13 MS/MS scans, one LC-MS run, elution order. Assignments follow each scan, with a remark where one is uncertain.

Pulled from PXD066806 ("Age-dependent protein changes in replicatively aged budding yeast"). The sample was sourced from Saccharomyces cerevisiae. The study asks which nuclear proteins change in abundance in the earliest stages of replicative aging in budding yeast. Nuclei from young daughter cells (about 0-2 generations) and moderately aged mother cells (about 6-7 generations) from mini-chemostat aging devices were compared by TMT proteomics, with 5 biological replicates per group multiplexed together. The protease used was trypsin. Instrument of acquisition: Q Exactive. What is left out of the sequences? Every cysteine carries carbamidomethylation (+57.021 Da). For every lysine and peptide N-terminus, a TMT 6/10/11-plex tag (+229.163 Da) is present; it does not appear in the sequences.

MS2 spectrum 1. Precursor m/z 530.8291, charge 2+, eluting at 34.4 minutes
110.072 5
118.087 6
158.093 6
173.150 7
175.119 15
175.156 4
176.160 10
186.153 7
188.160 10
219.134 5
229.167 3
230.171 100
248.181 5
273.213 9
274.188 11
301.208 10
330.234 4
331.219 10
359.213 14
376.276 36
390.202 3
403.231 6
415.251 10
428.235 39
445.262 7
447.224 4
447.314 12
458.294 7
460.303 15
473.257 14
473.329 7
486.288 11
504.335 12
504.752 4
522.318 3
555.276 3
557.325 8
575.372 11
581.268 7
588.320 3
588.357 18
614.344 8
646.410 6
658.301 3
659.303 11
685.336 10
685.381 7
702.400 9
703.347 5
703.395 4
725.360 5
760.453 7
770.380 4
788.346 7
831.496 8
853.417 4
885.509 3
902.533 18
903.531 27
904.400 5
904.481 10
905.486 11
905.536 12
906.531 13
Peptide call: ANAAGAK
Posterior probability: 99%
Formula: C40[13C]8H83N11[15N]2O13 | Calculated monoisotopic mass: 1059.6442 Da | Error: -0.6 ppm | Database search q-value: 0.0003
Assignments:
- 230.171: whole tag
- 273.213: a1
- 301.208: b1
- 376.276: y1
- 415.251: b2
- 447.314: y2
- 458.294: a3
- 486.288: b3
- 504.335: y3
- 522.318: precursor-NH3^2+
- 557.325: b4
- 575.372: y4
- 614.344: b5
- 646.410: y5
- 685.381: b6
- 760.453: y6

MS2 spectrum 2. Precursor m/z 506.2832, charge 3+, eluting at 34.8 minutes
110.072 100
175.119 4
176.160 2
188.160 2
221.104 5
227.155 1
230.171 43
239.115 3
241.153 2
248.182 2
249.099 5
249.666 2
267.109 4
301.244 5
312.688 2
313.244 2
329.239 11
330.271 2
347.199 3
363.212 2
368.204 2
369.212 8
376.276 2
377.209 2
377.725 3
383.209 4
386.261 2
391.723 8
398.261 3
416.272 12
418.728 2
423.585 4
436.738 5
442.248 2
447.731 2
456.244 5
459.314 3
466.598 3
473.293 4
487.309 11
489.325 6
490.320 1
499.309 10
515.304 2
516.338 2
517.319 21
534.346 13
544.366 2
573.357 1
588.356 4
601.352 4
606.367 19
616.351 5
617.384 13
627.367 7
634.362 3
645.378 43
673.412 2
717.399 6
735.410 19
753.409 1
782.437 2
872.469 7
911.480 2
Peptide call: VSTQHEKET
Posterior probability: 98%
Formula: C59[13C]8H111N15[15N]2O22 | Calculated monoisotopic mass: 1515.8299 Da | Error: -1.4 ppm | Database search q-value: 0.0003
Assignments:
- 110.072: H immonium
- 230.171: whole tag
- 239.115: internal HE-CO
- 249.099: internal HE-H2O
- 267.109: internal HE
- 301.244: a1
- 329.239: b1
- 383.209: b5-NH3^2+
- 391.723: b5^2+
- 398.261: b2-H2O
- 416.272: b2
- 436.738: y5^2+
- 447.731: b6-NH3^2+
- 456.244: b6^2+
- 459.314: internal EK-CO
- 487.309: internal EK
- 489.325: a3
- 499.309: b3-H2O
- 517.319: b3
- 588.356: y3-H2O
- 606.367: y3
- 616.351: internal EKE
- 617.384: a4
- 627.367: b4-H2O
- 645.378: b4
- 717.399: y4-H2O
- 735.410: y4
- 753.409: internal HEKE
- 782.437: b5
- 872.469: y5
- 911.480: b6

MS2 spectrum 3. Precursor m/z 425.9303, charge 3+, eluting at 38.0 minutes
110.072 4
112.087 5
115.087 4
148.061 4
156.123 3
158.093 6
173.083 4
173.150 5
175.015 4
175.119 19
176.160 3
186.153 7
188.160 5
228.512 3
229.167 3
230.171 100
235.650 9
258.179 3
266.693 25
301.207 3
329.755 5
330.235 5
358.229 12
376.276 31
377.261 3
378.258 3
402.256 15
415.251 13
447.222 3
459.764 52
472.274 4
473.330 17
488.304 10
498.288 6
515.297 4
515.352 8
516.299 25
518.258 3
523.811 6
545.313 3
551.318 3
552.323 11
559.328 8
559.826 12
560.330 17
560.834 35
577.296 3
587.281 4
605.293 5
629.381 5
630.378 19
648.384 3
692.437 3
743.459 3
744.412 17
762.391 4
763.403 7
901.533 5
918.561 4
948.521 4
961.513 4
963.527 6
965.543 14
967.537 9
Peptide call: QGTLDRK
Posterior probability: 98%
Formula: C49[13C]8H100N14[15N]2O16 | Calculated monoisotopic mass: 1274.7712 Da | Error: -1.7 ppm | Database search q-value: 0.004
Assignments:
- 112.087: R-NH3 immonium
- 230.171: whole tag
- 258.179: y2-NH3^2+
- 266.693: y2^2+
- 330.235: a1
- 358.229: b1
- 376.276: y1
- 415.251: b2
- 488.304: a3
- 498.288: b3-H2O
- 515.352: y2-NH3
- 516.299: b3
- 629.381: b4
- 630.378: y3-NH3
- 743.459: y4-NH3
- 744.412: b5
- 901.533: y6-NH3
- 918.561: y6

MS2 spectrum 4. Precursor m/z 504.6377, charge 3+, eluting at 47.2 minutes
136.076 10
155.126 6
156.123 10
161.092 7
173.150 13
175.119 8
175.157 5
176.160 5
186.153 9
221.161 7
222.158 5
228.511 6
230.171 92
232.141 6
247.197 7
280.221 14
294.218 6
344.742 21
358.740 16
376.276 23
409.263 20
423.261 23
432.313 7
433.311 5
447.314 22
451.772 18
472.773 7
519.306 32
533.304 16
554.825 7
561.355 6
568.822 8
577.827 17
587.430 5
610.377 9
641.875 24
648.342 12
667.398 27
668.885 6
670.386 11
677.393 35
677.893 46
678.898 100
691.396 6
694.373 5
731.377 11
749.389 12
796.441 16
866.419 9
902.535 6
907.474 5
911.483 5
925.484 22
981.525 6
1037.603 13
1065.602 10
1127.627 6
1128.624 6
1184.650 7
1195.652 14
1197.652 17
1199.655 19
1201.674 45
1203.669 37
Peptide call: KEEGYAK
Posterior probability: 99%
Formula: C60[13C]12H117N12[15N]3O19 | Calculated monoisotopic mass: 1510.8964 Da | Error: -3.4 ppm | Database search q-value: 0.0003
Assignments:
- 136.076: Y immonium
- 230.171: whole tag
- 294.218: b1^2+
- 358.740: b2^2+
- 376.276: y1
- 423.261: b3^2+
- 447.314: y2
- 451.772: b4^2+
- 533.304: b5^2+
- 568.822: b6^2+
- 587.430: b1
- 610.377: y3
- 667.398: y4
- 796.441: y5
- 902.535: b4
- 907.474: y6-H2O
- 925.484: y6
- 1037.603: a5
- 1065.602: b5

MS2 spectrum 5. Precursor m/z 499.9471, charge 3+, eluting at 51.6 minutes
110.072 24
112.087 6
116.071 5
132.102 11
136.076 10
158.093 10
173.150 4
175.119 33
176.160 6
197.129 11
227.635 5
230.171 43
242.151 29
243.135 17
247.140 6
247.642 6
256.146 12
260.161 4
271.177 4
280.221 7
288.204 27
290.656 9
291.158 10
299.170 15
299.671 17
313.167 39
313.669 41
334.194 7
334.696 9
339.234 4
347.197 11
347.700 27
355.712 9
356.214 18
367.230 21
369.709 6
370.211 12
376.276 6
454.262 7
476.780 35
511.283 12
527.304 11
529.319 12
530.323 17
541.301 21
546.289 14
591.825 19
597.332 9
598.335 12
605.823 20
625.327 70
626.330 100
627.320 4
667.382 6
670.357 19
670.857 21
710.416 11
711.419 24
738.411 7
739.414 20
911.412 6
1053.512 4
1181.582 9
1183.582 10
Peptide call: KYSDEELR
Posterior probability: 99%
Formula: C60[13C]8H110N14[15N]2O21 | Calculated monoisotopic mass: 1496.8241 Da | Error: -3.1 ppm | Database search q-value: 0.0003
Assignments:
- 112.087: R-NH3 immonium
- 136.076: Y immonium
- 158.093: y1-NH3
- 175.119: y1
- 230.171: whole tag
- 271.177: y2-NH3
- 288.204: y2
- 476.780: b4^2+
- 541.301: b5^2+
- 546.289: y4
- 605.823: b6^2+
- 911.412: y7

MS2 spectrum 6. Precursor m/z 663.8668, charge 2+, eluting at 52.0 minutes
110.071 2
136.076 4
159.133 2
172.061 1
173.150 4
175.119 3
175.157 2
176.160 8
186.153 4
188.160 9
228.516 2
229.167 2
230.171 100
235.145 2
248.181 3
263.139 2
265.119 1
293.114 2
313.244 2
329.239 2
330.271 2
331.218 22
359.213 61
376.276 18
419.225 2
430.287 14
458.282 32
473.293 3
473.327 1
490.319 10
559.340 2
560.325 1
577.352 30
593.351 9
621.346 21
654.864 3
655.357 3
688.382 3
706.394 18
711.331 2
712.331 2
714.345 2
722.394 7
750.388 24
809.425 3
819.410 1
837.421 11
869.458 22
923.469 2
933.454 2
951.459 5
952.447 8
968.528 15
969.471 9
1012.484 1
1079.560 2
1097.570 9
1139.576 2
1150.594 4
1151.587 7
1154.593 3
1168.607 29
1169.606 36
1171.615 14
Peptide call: EVYESNK
Posterior probability: 99%
Formula: C53[13C]8H97N11[15N]2O19 | Calculated monoisotopic mass: 1325.7233 Da | Error: -3.2 ppm | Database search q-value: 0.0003
Assignments:
- 136.076: Y immonium
- 230.171: whole tag
- 235.145: internal VY-CO
- 263.139: internal VY
- 265.119: internal YE-CO
- 293.114: internal YE
- 331.218: a1
- 359.213: b1
- 376.276: y1
- 430.287: a2
- 458.282: b2
- 473.293: y2-NH3
- 490.319: y2
- 559.340: y3-H2O
- 560.325: y3-NH3
- 577.352: y3
- 593.351: a3
- 621.346: b3
- 654.864: precursor-H2O^2+
- 655.357: precursor-NH3^2+
- 688.382: y4-H2O
- 706.394: y4
- 722.394: a4
- 750.388: b4
- 809.425: a5
- 819.410: b5-H2O
- 837.421: b5
- 869.458: y5
- 923.469: a6
- 933.454: b6-H2O
- 951.459: b6
- 968.528: y6

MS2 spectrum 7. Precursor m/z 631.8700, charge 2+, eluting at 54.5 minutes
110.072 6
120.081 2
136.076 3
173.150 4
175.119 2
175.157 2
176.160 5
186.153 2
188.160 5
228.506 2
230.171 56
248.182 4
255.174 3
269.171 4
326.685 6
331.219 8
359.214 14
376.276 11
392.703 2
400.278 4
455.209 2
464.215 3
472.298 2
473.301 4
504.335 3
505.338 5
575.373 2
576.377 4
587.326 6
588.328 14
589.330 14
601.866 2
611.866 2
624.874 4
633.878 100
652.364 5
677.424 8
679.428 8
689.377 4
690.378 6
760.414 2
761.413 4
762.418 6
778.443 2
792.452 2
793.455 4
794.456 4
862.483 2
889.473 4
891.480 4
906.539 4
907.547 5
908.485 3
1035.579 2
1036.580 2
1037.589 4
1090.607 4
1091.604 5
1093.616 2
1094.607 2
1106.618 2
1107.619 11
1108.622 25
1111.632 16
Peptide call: ELDTAQK
Posterior probability: 90%
Formula: C49[13C]8H97N11[15N]2O18 | Calculated monoisotopic mass: 1261.7284 Da | Error: -2.3 ppm | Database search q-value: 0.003
Assignments:
- 230.171: whole tag
- 331.219: a1
- 359.214: b1
- 376.276: y1
- 472.298: b2
- 504.335: y2
- 575.373: y3
- 587.326: b3

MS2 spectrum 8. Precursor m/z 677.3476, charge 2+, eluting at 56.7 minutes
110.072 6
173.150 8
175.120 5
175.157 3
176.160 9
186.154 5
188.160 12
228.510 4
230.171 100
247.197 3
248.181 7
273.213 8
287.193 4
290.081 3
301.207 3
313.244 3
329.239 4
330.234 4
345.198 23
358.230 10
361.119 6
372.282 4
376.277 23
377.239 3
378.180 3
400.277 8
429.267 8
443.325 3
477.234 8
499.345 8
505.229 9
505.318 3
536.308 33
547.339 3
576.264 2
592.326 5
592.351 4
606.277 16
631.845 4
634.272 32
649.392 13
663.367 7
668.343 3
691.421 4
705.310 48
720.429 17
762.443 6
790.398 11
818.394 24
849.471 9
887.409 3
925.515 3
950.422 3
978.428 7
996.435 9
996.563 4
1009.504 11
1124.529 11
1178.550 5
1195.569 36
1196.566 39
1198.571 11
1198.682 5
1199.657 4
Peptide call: DCEAICK
Posterior probability: 99%
Formula: C50[13C]8H98N12[15N]2O18S2 | Calculated monoisotopic mass: 1352.6834 Da | Error: -2.0 ppm | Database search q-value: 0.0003
Assignments:
- 230.171: whole tag
- 345.198: b1
- 361.119: internal CEA
- 376.277: y1
- 477.234: a2
- 505.229: b2
- 536.308: y2
- 606.277: a3
- 634.272: b3
- 649.392: y3
- 668.343: precursor-H2O^2+
- 705.310: b4
- 720.429: y4
- 790.398: a5
- 818.394: b5
- 849.471: y5
- 978.428: b6
- 1009.504: y6

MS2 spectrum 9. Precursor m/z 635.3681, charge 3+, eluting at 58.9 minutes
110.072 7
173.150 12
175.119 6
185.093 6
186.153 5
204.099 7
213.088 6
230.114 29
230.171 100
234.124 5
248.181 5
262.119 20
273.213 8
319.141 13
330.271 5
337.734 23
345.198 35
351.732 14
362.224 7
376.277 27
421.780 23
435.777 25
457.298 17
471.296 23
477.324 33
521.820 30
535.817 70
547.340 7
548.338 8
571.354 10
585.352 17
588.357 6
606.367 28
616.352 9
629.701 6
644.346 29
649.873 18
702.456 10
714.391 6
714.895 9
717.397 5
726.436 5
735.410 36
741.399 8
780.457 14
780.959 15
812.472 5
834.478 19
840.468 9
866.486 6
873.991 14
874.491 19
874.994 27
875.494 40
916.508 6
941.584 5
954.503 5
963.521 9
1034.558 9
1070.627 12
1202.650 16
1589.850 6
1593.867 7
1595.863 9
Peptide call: DKPAAEVEETK
Posterior probability: 99%
Formula: C75[13C]12H145N16[15N]3O27 | Calculated monoisotopic mass: 1903.0871 Da | Error: -2.4 ppm | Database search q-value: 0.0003
Assignments:
- 230.171: whole tag
- 345.198: b1
- 351.732: b2^2+
- 376.277: y1
- 435.777: b4^2+
- 471.296: b5^2+
- 477.324: y2
- 535.817: b6^2+
- 585.352: b7^2+
- 588.357: y3-H2O
- 606.367: y3
- 629.701: precursor-NH3^3+
- 649.873: b8^2+
- 702.456: b2
- 714.391: b9^2+
- 714.895: b9^2+ M+1
- 717.397: y4-H2O
- 735.410: y4
- 780.457: y10^2+
- 780.959: y10^2+ M+1
- 834.478: y5
- 941.584: b5
- 963.521: y6
- 1034.558: y7
- 1070.627: b6
- 1202.650: y9

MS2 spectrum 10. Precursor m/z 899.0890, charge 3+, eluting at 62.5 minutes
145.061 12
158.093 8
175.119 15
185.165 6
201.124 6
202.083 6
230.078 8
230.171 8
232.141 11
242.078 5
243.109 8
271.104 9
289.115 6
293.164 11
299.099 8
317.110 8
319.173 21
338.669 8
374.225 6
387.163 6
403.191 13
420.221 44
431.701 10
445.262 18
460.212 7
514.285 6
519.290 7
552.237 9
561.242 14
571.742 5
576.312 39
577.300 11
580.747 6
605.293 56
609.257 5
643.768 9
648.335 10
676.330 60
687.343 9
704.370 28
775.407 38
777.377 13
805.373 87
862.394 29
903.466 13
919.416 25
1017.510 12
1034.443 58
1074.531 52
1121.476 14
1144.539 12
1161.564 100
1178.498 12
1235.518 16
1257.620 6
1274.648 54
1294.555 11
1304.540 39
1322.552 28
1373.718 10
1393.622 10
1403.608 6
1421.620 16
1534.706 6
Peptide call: ASHGTSIM[Oxidation]HRHGGSYGQNQDPGR
Posterior probability: 55%
Competing matches: other (45%)
Assignments:
- 552.237: y10-H2O^2+
- 561.242: y10^2+
- 580.747: y11-H2O^2+
- 609.257: y12-H2O^2+
- 1034.443: y9
- 1121.476: y10
- 1178.498: y11
- 1235.518: y12

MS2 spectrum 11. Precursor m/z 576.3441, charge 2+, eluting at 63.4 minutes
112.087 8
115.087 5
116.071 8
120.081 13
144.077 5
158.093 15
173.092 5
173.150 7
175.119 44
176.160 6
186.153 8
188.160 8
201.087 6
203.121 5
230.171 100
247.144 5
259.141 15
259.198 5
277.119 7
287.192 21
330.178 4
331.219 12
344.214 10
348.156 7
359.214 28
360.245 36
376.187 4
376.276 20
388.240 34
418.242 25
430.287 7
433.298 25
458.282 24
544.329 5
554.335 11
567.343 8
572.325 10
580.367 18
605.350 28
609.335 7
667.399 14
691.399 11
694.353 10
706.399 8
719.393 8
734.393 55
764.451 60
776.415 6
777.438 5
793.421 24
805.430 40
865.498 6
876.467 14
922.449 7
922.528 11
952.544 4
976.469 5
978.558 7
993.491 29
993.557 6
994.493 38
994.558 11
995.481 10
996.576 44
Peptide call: GTPSFGK
Posterior probability: 99%
Formula: C47[13C]8H88N10[15N]2O14 | Calculated monoisotopic mass: 1150.6752 Da | Error: -1.4 ppm | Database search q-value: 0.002
Assignments:
- 120.081: F immonium
- 230.171: whole tag
- 259.198: a1
- 287.192: b1
- 360.245: a2
- 376.276: y1
- 388.240: b2
- 433.298: y2
- 544.329: a4
- 567.343: precursor-H2O^2+
- 572.325: b4
- 580.367: y3
- 667.399: y4
- 691.399: a5
- 719.393: b5
- 764.451: y5
- 776.415: b6
- 865.498: y6
Probably mixed in: EVFEAATR, charge 2, m/z 576.32; its peaks: y1 175.119, y4 418.242, b2 458.282, b3 605.350, y6 694.353, b4 734.393, y7 793.421, b5 805.430, b6 876.467

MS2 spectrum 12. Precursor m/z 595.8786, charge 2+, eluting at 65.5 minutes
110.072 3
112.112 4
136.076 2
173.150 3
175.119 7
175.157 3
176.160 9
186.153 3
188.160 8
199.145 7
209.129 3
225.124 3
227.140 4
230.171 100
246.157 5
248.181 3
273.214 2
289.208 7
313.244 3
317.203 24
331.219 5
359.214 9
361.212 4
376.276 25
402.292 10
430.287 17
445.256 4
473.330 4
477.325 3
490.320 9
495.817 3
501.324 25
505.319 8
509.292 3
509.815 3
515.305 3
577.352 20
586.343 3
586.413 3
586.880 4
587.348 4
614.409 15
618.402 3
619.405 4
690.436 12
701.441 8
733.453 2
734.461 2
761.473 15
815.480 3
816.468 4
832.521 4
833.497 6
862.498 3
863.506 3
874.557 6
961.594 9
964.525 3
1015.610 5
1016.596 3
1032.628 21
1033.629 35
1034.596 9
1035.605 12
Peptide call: SIALSNK
Posterior probability: 99%
Formula: C47[13C]8H97N11[15N]2O15 | Calculated monoisotopic mass: 1189.7436 Da | Error: -0.8 ppm | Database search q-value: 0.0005
Assignments:
- 230.171: whole tag
- 289.208: a1
- 317.203: b1
- 376.276: y1
- 402.292: a2
- 430.287: b2
- 473.330: a3
- 490.320: y2
- 501.324: b3
- 577.352: y3
- 586.413: a4
- 586.880: precursor-H2O^2+
- 614.409: b4
- 690.436: y4
- 701.441: b5
- 761.473: y5
- 815.480: b6
- 874.557: y6

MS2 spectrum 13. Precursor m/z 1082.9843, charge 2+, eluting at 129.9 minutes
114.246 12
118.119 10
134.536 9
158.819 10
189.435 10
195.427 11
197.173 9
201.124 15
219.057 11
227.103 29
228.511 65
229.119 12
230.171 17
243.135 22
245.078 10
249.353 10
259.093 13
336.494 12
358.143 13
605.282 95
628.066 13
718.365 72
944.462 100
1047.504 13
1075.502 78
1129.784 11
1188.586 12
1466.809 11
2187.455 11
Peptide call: MEDLPEMIEELDIDDE
Posterior probability: 90%
Formula: C88[13C]4H146N17[15N]O37S2 | Calculated monoisotopic mass: 2163.9642 Da | Error: -4.7 ppm | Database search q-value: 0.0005
Assignments:
- 201.124: internal DL-CO
- 227.103: internal PE
- 229.119: internal DL
- 230.171: whole tag
- 243.135: internal IE
- 245.078: y2-H2O
- 259.093: internal EE
- 358.143: internal PEM
- 605.282: b3
- 718.365: b4
- 944.462: b6
- 1047.504: a7
- 1075.502: b7
- 1188.586: b8